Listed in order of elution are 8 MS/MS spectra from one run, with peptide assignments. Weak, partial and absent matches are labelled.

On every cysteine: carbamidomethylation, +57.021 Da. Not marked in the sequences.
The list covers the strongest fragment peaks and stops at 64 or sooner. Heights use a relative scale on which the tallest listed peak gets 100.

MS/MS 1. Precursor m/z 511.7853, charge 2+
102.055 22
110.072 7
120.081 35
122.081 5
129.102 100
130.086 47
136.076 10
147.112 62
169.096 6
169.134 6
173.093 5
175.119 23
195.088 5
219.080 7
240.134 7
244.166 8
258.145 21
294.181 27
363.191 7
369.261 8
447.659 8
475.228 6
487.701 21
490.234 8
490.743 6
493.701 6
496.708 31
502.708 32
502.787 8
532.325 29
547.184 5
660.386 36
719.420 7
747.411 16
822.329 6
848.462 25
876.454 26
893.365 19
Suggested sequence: RVLYQSEK
Chance of being right: 70%
Annotation:
102.055 22 immonium E
110.072 7 ?
120.081 35 ?
122.081 5 ?
129.102 100 y1-H2O
130.086 47 y1-NH3
136.076 10 immonium Y
147.112 62 y1
169.096 6 ?
169.134 6 ?
173.093 5 ?
175.119 23 ?
195.088 5 ?
219.080 7 ?
240.134 7 ?
244.166 8 ?
258.145 21 y2-H2O
294.181 27 ?
363.191 7 y3
369.261 8 b3
447.659 8 ?
475.228 6 ?
487.701 21 ?
490.234 8 ?
490.743 6 ?
493.701 6 ?
496.708 31 ?
502.708 32 ?
502.787 8 p-H2O++
532.325 29 b4
547.184 5 ?
660.386 36 b5
719.420 7 a6
747.411 16 b6
822.329 6 ?
848.462 25 y7-H2O
876.454 26 b7
893.365 19 ?

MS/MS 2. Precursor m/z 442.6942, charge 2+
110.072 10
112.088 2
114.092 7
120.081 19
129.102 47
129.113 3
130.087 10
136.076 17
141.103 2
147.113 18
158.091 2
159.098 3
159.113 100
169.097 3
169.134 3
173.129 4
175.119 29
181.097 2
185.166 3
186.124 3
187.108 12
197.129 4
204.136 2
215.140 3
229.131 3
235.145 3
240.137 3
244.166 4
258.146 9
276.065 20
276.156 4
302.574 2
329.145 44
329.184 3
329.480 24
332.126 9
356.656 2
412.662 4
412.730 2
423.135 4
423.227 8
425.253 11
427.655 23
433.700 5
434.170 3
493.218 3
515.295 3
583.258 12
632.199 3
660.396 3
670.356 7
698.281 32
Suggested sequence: SVDCFEK
Chance of being right: 90%
Theoretical neutral mass: 883.3746 Da
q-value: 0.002
Annotation:
110.072 10 ?
112.088 2 ?
114.092 7 ?
120.081 19 immonium F
129.102 47 y1-H2O
129.113 3 ?
130.087 10 y1-NH3
136.076 17 ?
141.103 2 ?
147.113 18 y1
158.091 2 ?
159.098 3 ?
159.113 100 a2
169.097 3 b2-H2O
169.134 3 ?
173.129 4 ?
175.119 29 ?
181.097 2 ?
185.166 3 ?
186.124 3 ?
187.108 12 b2
197.129 4 ?
204.136 2 ?
215.140 3 ?
229.131 3 ?
235.145 3 ?
240.137 3 ?
244.166 4 ?
258.146 9 y2-H2O
276.065 20 int. DC
276.156 4 y2
302.574 2 ?
329.145 44 ?
329.184 3 ?
329.480 24 ?
332.126 9 ?
356.656 2 ?
412.662 4 ?
412.730 2 ?
423.135 4 int. DCF
423.227 8 y3
425.253 11 ?
427.655 23 ?
433.700 5 ?
434.170 3 ?
493.218 3 ?
515.295 3 ?
583.258 12 y4
632.199 3 ?
660.396 3 ?
670.356 7 ?
698.281 32 y5

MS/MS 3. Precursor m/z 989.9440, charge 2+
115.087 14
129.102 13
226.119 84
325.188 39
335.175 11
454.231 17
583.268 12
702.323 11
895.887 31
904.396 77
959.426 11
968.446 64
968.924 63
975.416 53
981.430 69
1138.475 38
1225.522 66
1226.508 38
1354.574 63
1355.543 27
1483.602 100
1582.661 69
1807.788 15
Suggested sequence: unassigned

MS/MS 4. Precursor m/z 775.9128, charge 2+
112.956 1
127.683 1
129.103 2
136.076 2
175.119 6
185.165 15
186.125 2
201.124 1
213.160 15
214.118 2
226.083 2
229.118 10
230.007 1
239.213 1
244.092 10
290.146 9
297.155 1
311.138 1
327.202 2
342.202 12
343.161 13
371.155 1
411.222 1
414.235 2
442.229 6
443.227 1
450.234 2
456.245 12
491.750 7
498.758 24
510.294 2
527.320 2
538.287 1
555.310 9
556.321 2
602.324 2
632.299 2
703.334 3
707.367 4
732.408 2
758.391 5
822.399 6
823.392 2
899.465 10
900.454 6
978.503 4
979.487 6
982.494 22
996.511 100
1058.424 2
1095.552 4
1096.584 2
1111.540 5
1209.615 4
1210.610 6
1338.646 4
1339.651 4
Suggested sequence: no peptide assigned

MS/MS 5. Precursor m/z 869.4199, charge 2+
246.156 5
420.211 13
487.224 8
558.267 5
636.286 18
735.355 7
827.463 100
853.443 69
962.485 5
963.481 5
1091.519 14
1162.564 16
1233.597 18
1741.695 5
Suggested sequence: AATGGFAAENIVSESGEK
Chance of being right: 90%
Theoretical neutral mass: 1736.8217 Da
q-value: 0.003
Annotation:
246.156 5 ?
420.211 13 y4
487.224 8 ?
558.267 5 b7-H2O
636.286 18 y6
735.355 7 y7
827.463 100 ?
853.443 69 ?
962.485 5 y9
963.481 5 y9 M+1
1091.519 14 y10
1162.564 16 y11
1233.597 18 y12
1741.695 5 ?

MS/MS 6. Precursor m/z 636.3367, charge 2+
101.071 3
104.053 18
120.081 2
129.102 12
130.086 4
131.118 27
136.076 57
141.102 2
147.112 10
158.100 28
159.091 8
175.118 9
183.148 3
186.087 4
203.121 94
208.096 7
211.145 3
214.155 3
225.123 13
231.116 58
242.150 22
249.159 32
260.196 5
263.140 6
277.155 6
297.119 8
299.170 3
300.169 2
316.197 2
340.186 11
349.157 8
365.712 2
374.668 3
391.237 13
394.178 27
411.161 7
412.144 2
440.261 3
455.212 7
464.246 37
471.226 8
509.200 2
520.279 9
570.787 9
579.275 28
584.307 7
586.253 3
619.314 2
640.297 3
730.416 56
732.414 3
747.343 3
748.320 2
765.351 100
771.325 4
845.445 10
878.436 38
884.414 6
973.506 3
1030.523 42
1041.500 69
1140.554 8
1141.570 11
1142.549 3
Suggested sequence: IQGQDPMEILK
Chance of being right: 90%
Theoretical neutral mass: 1270.6591 Da
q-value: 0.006
Annotation:
101.071 3 immonium Q
104.053 18 immonium M
120.081 2 ?
129.102 12 y1-H2O
130.086 4 y1-NH3
131.118 27 ?
136.076 57 ?
141.102 2 ?
147.112 10 y1
158.100 28 ?
159.091 8 ?
175.118 9 ?
183.148 3 ?
186.087 4 ?
203.121 94 ?
208.096 7 ?
211.145 3 ?
214.155 3 a2
225.123 13 b2-NH3
231.116 58 ?
242.150 22 b2
249.159 32 ?
260.196 5 y2
263.140 6 ?
277.155 6 ?
297.119 8 ?
299.170 3 b3
300.169 2 ?
316.197 2 ?
340.186 11 ?
349.157 8 ?
365.712 2 y6++
374.668 3 ?
391.237 13 ?
394.178 27 ?
411.161 7 ?
412.144 2 ?
440.261 3 ?
455.212 7 ?
464.246 37 ?
471.226 8 int. PMEI
509.200 2 ?
520.279 9 ?
570.787 9 y10-H2O++
579.275 28 ?
584.307 7 int. PMEIL
586.253 3 ?
619.314 2 ?
640.297 3 ?
730.416 56 y6
732.414 3 ?
747.343 3 ?
748.320 2 ?
765.351 100 ?
771.325 4 ?
845.445 10 y7
878.436 38 ?
884.414 6 ?
973.506 3 y8
1030.523 42 y9
1041.500 69 ?
1140.554 8 y10-H2O
1141.570 11 y10-NH3
1142.549 3 ?
Probably co-isolated: MVYIWDTTSR/2 at m/z 636.31, with 175.118 -> y1, 231.116 -> b2, 394.178 -> b3, 464.246 -> y4, 579.275 -> y5, 765.351 -> y6, 878.436 -> y7, 1041.500 -> y8

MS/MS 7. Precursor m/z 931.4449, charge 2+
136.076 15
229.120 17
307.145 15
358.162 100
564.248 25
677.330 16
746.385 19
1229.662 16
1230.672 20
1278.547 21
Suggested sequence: LEDLLDEDEIIQECK
Chance of being right: 90%
Theoretical neutral mass: 1860.8663 Da
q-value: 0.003
Annotation:
136.076 15 ?
229.120 17 int. DL
307.145 15 y2
358.162 100 b3
564.248 25 y4
677.330 16 y5
746.385 19 ?
1229.662 16 ?
1230.672 20 ?
1278.547 21 y10

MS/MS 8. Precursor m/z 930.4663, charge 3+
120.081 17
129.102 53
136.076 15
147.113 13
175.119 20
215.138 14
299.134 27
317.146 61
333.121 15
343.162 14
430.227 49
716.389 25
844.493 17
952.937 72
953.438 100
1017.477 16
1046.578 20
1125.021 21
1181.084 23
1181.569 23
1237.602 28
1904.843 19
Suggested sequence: none found

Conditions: Digestion was done with trypsin. What were the spectra measured on? Q Exactive.